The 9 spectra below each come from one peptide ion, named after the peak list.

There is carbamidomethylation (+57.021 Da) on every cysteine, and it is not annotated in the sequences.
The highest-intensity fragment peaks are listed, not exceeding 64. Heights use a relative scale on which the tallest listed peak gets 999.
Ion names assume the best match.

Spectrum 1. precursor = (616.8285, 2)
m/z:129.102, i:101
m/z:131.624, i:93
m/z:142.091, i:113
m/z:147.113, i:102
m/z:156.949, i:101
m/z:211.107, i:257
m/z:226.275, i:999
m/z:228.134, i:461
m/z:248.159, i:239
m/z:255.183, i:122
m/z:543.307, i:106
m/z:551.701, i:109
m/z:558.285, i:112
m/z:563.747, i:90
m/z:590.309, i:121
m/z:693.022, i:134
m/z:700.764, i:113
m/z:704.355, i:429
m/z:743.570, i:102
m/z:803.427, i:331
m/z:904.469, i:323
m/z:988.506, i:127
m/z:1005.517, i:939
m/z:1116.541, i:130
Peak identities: 147.113 -> y1+ +K | 248.159 -> y2+ +T | 590.309 -> y5+ +NLD | 704.355 -> y6+ +N | 803.427 -> y7+ +V | 904.469 -> y8+ +T | 1005.517 -> y9+ +T | 228.134 -> b2+ +VQ | 129.102 -> y1-H2O+ | 1116.541 -> y10-NH3+ | 558.285 -> y10-H2O++ | 211.107 -> b2-NH3+
Possible peptides:
1) VQTTVNNLDTK 99%
Chemical formula: C51H89N15O20
Residues the ladder does not order: V1-Q2, N7-D9

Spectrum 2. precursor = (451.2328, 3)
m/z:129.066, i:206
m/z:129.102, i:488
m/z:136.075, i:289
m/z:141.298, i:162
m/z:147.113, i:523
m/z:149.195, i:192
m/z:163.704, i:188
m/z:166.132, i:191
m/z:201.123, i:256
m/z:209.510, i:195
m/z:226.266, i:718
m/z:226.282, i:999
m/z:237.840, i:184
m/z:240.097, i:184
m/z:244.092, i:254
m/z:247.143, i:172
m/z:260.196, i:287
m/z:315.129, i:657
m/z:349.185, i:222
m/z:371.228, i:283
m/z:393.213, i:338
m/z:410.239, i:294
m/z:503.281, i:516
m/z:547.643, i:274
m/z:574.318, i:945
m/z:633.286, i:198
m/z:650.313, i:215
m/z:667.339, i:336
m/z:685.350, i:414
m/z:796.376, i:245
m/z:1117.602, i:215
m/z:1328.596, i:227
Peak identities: 147.113 -> y1+ +K | 260.196 -> y2+ +L | 503.281 -> y4+ +DQ | 574.318 -> y5+ +A | 393.213 -> b3+ +KTY | 650.313 -> b5+ +QE | 129.102 -> y1-H2O+ | 371.228 -> y3-NH3+ | 685.350 -> y6-NH3+ | 633.286 -> b5-NH3+ | 315.129 -> QAD internal | 136.075 -> imm. Y
Possible peptides:
1) KTYQEQADQLK 99%
Chemical formula: C58H94N16O21
Residues the ladder does not order: K1-Y3, Q4-E5, D8-Q9

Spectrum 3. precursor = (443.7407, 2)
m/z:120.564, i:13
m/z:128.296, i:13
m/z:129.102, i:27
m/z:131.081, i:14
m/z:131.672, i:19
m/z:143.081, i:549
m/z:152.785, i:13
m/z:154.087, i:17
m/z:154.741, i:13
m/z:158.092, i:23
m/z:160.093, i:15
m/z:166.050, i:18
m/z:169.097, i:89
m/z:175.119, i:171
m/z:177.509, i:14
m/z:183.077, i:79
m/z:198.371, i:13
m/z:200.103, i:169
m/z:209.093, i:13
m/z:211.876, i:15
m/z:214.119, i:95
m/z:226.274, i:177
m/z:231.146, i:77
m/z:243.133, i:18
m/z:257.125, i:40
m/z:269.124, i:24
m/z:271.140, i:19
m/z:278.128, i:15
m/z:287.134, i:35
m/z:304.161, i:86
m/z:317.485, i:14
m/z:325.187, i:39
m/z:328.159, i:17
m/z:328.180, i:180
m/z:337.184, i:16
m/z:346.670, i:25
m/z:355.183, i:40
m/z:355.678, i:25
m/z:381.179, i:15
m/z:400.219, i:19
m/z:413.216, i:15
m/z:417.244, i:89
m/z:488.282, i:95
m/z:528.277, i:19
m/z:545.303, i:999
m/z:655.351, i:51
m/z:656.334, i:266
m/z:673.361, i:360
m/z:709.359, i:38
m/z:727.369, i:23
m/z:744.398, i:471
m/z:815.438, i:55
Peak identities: 175.119 -> y1+ +R | 304.161 -> y2+ +E | 417.244 -> y3+ +I | 488.282 -> y4+ +A | 545.303 -> y5+ +G | 673.361 -> y6+ +Q | 337.184 -> y6++ | 744.398 -> y7+ +A | 815.438 -> y8+ +A | 143.081 -> b2+ +AA | 214.119 -> b3+ +A | 158.092 -> y1-NH3+ | 287.134 -> y2-NH3+ | 400.219 -> y3-NH3+ | 528.277 -> y5-NH3+ | 655.351 -> y6-H2O+ | 656.334 -> y6-NH3+ | 328.180 -> y6-H2O++ | 727.369 -> y7-NH3+ | 200.103 -> AQ internal | 243.133 -> IE internal | 257.125 -> AQG internal | 271.140 -> AAQ internal | 328.159 -> AAQG internal
Possible peptides:
1) AAAQGAIER 99%
Chemical formula: C36H63N13O13
Residues the ladder does not order: none

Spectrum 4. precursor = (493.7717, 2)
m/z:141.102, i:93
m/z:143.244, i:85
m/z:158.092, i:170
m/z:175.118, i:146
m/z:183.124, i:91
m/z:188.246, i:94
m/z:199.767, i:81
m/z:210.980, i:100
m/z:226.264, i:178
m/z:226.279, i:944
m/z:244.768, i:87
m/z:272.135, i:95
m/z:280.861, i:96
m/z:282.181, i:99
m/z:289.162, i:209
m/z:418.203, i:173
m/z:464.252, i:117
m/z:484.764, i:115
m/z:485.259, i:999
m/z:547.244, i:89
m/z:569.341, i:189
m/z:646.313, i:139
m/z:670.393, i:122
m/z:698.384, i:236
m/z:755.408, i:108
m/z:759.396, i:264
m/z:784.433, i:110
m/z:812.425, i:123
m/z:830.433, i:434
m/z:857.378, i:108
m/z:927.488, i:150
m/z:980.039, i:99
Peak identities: 175.118 -> y1+ +R | 289.162 -> y3+ +GG | 418.203 -> y4+ +E | 547.244 -> y5+ +E | 646.313 -> y6+ +V | 759.396 -> y7+ +L | 830.433 -> y8+ +A | 569.341 -> b5+ | 698.384 -> b6+ +E | 755.408 -> b7+ +G | 812.425 -> b8+ +G | 158.092 -> y1-NH3+ | 272.135 -> y3-NH3+ | 784.433 -> a8+ | 484.764 -> precursor-H2O++ | 485.259 -> precursor-NH3++
Possible peptides:
1) RALVEEGGR 99%
Chemical formula: C40H71N15O14
Residues the ladder does not order: none

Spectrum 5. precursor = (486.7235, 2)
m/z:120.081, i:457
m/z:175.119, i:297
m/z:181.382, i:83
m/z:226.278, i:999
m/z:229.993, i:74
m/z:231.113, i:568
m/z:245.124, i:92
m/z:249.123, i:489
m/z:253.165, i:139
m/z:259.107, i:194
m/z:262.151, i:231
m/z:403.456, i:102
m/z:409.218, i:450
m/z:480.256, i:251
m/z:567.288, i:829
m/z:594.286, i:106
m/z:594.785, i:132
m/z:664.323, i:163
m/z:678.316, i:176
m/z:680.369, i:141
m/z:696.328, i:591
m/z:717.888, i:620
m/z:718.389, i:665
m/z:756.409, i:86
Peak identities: 175.119 -> y1+ +R | 262.151 -> y2+ +S | 409.218 -> y3+ +F | 480.256 -> y4+ +A | 567.288 -> y5+ +S | 696.328 -> y6+ +E | 245.124 -> y2-NH3+ | 678.316 -> y6-H2O+ | 259.107 -> b2-H2O+ | 249.123 -> a2+ | 120.081 -> imm. F
Possible peptides:
1) EFESAFSR 99%
Chemical formula: C43H61N11O15
Residues the ladder does not order: E1-F2

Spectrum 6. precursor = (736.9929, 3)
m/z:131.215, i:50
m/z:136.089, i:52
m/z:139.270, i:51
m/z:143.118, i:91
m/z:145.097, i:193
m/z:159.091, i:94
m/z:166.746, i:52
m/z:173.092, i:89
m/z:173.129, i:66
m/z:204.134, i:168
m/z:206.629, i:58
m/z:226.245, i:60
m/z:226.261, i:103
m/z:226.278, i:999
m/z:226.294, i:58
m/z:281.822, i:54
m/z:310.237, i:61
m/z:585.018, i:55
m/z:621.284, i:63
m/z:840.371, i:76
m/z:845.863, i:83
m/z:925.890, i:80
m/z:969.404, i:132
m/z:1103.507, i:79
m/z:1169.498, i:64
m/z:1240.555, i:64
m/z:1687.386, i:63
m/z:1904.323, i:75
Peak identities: 204.134 -> y2+ +GK | 1103.507 -> y10+ | 925.890 -> y16++ | 173.092 -> b2+ +AT | 969.404 -> b9+ | 845.863 -> b16++ | 145.097 -> a2+ | 159.091 -> imm. W
Possible peptides:
1) ATVSGDHWDHGLNGENWEGK 90%
Chemical formula: C95H133N29O33
Residues the ladder does not order: A1-T2, V3-S4, G5-D9, G11-N16, W17-E18, G19-K20

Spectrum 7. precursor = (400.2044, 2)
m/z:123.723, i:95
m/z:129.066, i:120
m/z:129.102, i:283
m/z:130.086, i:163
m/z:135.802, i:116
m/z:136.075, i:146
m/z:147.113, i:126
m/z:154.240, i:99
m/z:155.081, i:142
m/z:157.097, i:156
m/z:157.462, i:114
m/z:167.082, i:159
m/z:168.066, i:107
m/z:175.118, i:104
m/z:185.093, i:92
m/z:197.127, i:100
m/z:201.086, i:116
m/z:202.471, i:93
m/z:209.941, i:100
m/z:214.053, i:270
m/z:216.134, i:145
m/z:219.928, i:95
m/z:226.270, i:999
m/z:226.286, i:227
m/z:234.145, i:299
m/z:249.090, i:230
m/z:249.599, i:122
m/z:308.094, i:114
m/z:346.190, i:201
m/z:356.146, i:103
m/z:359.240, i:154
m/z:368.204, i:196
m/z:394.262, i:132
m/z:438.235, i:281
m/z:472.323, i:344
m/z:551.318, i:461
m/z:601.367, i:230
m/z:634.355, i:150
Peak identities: 147.113 -> y1+ +K | 234.145 -> y2+ +S | 438.235 -> y4+ +GF | 551.318 -> y5+ +I | 249.090 -> b2+ +TM[+15.9949] | 129.102 -> y1-H2O+ | 130.086 -> y1-NH3+ | 216.134 -> y2-H2O+ | 634.355 -> y6-CH4SO+ | 185.093 -> b2-CH4SO+ | 368.204 -> precursor-CH4SO++
Possible peptides:
1) TM[+15.9949]IGFSK 95%
Chemical formula: C35H58N8O11S
Residues the ladder does not order: T1-M2, G4-F5

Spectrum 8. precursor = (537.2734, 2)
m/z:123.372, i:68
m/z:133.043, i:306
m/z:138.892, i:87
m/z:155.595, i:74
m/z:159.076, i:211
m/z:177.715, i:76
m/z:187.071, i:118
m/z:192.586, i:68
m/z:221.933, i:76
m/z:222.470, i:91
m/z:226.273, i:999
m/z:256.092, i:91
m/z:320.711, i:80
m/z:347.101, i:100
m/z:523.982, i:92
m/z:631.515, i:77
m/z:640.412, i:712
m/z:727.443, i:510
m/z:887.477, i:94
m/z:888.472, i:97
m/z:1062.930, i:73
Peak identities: 640.412 -> y6+ | 320.711 -> y6++ | 727.443 -> y7+ +S | 887.477 -> y8+ +C | 187.071 -> b2+ +DA | 347.101 -> b3+ +C | 159.076 -> a2+ | 133.043 -> imm. C(cam)
Possible peptides:
1) DACSPALLAR 90%
Chemical formula: C44H76N14O15S
Residues the ladder does not order: D1-A2, P5-R10

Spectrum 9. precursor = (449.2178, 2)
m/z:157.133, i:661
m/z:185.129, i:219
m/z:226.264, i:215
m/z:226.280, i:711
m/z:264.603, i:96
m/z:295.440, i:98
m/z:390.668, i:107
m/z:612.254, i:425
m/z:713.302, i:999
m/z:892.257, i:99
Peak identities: 612.254 -> y4+ | 713.302 -> y5+ +T | 185.129 -> b2+ +AL | 157.133 -> a2+
Possible peptides:
1) ALTYCNR 90%
Chemical formula: C37H60N12O12S
Residues the ladder does not order: A1-L2, Y4-R7

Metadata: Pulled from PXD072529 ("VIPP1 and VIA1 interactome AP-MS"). The study covers Synechocystis sp. PCC 6803 and Chlamydomonas reinhardtii. Recorded for this sample: extract: co-immunoprecipitation eluate, in-gel trypsin digest. The peptides result from digestion with trypsin. Fragmentation by HCD.